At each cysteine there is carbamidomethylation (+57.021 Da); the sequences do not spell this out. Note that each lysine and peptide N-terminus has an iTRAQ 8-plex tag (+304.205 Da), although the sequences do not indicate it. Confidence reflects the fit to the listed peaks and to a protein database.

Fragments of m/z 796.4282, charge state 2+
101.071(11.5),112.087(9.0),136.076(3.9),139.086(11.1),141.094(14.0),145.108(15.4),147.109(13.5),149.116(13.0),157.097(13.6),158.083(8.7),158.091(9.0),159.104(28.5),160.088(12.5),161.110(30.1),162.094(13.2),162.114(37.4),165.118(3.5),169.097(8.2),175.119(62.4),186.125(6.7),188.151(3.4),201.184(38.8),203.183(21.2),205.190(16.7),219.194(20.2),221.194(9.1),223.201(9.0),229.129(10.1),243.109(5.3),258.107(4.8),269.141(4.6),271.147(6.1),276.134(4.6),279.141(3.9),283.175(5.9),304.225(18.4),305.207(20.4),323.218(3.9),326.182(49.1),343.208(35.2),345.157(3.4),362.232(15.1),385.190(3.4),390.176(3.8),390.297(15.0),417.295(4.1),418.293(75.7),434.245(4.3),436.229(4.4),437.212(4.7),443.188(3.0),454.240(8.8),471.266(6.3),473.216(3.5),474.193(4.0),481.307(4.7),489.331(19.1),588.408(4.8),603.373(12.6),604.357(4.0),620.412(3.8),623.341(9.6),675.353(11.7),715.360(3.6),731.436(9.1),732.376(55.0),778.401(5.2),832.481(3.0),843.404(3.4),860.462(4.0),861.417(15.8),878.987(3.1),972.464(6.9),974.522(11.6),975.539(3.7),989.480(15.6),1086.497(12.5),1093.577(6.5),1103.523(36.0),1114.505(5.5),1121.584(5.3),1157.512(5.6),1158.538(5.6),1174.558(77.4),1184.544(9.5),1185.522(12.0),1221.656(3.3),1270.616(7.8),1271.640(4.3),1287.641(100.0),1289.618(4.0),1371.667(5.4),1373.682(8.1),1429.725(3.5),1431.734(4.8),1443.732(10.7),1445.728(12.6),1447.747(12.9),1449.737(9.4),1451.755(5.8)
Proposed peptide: LANQEGGFQPAR (very strong, 99%)
Calculated monoisotopic mass: 1590.8421 Da; Precursor error: -0.2 ppm; Matched intensity: 47%; Bond coverage: 10 of 11; From protein: phenylalanine--tRNA ligase (PTTT1_LOCUS27615, A0A8J9S8V4); Protein's organism: Phaeodactylum tricornutum; Observed mass: 1590.842 Da
Annotation:
101.07	imm(Q)
112.09	imm(R-NH3)
158.09	y1-NH3
169.10	internal PA
175.12	y1
229.13	y2-NH3
243.11	internal NQ
258.11	internal QE
276.13	internal FQ
326.18	y3-NH3
343.21	y3
390.18	internal GGFQ
390.30	a1
418.29	b1
443.19	internal ANQE
454.24	y4-NH3
471.27	y4
489.33	b2
603.37	b3
675.35	y6
715.36	y7-NH3
731.44	b4
732.38	y7
832.48	a5
843.40	y8-H2O
860.46	b5
861.42	y8
972.46	y9-NH3
974.52	b7
989.48	y9
1086.50	y10-NH3
1103.52	y10
1121.58	b8
1157.51	y11-NH3
1174.56	y11

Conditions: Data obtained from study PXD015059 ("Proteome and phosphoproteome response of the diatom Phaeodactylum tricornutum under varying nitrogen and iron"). The material is from Phaeodactylum tricornutum. The sample: material: cells. The digest was prepared with trypsin. Source instrument: LTQ Orbitrap Velos.